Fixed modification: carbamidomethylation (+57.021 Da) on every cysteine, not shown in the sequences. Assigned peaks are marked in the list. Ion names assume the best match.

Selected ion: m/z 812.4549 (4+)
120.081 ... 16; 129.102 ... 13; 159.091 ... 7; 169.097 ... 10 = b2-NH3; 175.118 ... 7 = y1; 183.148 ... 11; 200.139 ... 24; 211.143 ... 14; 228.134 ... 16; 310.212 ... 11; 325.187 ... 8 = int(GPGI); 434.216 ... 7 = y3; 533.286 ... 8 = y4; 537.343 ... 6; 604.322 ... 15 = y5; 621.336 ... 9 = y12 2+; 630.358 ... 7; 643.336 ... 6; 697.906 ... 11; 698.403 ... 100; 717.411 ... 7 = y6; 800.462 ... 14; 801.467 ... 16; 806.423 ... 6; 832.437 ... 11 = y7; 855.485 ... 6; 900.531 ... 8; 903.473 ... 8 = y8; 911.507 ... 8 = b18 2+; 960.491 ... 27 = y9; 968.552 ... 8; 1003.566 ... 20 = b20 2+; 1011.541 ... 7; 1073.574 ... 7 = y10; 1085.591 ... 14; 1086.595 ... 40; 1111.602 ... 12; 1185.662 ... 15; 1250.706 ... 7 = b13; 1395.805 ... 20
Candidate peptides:
1) KGGPGITQADLLVINKTDLAPAIGADLAVMQR	probable
Monoisotopic mass: 3245.7806 Da
Explained intensity: 28%
Bond coverage: 12 of 31
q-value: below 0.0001
Observed mass: 3245.790 Da
Order not shown by the fragments: K1-V13, I14-D18, L19-A20, P21-A22, M30-Q31

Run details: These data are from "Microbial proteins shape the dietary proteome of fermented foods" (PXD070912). Sample details: material: tempeh; extract: SDS lysate, S-Trap tryptic peptides. enzyme=trypsin. Tandem mass spectra were obtained on Orbitrap Exploris 480 by means of HCD fragmentation.